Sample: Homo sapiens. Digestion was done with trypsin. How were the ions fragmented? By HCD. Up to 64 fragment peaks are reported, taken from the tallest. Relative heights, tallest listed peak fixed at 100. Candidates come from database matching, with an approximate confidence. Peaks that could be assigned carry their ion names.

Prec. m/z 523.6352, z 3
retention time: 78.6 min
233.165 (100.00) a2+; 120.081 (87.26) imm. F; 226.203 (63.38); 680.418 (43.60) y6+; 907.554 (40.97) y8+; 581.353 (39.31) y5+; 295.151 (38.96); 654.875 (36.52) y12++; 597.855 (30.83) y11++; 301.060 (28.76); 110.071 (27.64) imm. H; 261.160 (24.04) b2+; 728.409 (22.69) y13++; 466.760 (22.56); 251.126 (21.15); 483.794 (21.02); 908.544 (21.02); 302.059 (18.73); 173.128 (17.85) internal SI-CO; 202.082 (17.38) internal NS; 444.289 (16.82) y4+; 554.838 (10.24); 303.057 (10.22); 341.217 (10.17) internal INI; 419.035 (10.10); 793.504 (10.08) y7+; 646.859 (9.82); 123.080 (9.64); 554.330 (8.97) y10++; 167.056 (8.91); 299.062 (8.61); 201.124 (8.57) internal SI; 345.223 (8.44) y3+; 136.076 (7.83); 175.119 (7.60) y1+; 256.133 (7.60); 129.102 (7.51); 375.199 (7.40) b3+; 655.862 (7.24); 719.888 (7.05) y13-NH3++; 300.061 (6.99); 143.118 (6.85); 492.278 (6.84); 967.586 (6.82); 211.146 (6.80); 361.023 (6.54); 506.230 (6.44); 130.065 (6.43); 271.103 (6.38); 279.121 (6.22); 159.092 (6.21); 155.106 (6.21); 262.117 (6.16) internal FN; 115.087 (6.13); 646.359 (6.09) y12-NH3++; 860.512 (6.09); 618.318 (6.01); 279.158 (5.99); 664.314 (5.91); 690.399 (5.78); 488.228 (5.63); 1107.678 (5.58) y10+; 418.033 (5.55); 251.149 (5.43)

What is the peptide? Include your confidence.
IFNSSINIVHVGLR
Confidence: very strong, 99%
Also possible: n/a

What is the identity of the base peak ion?
The ion at m/z 233.165 is a2+, corresponding to the first 2 residues (IF), charge 1+, minus CO.

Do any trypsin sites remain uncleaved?
Missed sites: 0.

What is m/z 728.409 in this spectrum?
It is y13++ at m/z 728.409: the last 13 residues (FNSSINIVHVGLR), charge 2+.